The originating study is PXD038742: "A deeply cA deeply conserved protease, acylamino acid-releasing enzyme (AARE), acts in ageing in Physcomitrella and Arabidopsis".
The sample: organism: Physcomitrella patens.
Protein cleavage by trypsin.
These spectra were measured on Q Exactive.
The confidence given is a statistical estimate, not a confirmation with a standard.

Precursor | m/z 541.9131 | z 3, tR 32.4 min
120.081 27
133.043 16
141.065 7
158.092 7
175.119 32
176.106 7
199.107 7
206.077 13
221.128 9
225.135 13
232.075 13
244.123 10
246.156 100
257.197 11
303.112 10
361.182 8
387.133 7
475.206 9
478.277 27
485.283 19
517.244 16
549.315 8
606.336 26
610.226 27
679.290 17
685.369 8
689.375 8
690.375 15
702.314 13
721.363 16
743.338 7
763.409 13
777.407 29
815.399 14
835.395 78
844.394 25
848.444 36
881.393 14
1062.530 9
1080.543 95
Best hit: KDLC(+57.02)PEC(+57.02)DGAGFVR
Assignment confidence: 99%
Modified residues: carbamidomethylation on C4 and carbamidomethylation on C7; Formula: C67H106N20O23S2; From protein: CR-type domain-containing protein (LOC112290664, A0A2K1JL20); Location: 85-98; Residues the ladder does not order: K1-C4, P5-E6, G11-V13
Fragment assignments:
120.081 F immonium
133.043 C(cam) immonium
158.092 y1-NH3
175.119 y1
361.182 y7 2+
387.133 int(C(+57.02)PE)
478.277 y4
517.244 b4
549.315 y5
606.336 y6
721.363 y7
743.338 b6
881.393 y8